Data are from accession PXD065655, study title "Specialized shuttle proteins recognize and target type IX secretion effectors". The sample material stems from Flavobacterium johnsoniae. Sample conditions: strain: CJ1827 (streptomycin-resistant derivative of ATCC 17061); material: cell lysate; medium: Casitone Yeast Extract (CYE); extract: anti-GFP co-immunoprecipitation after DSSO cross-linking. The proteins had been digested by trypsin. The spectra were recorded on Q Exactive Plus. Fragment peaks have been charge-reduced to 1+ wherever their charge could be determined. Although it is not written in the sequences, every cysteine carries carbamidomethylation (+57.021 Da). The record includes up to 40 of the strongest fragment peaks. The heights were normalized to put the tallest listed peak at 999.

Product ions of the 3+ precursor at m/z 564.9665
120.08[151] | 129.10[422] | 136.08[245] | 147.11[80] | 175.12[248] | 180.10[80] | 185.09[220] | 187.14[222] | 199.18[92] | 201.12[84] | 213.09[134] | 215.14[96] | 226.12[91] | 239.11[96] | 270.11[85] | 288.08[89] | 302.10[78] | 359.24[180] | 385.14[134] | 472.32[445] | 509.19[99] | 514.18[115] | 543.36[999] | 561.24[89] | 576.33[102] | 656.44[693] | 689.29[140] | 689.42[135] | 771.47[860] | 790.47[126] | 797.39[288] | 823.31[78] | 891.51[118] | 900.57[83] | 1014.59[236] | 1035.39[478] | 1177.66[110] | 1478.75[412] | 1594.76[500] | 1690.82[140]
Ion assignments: 147.11 -> y1, 576.33 -> y5, 689.42 -> y6, 790.47 -> y7, 891.51 -> y8, 561.24 -> b5, 689.29 -> b6, 129.10 -> y1-H2O
Proposed sequence: IM(ox)NADQITTLTNTLK
Confidence: 0.90
Other contenders: nothing close
Molecular formula: C71H125N19O26S
Calculated monoisotopic mass: 1691.8764 Da
Precursor error: +0.8 ppm
Share of listed intensity explained: 13%
Cleavages seen: 7 of 14
Protein match: TLP18.3, Psb32 and MOLO-1 founding protein of phosphatase (SAMN05444388_102212, A0A1M5IRN7)
Species: Flavobacterium johnsoniae
Precursor neutral mass: 1691.878 Da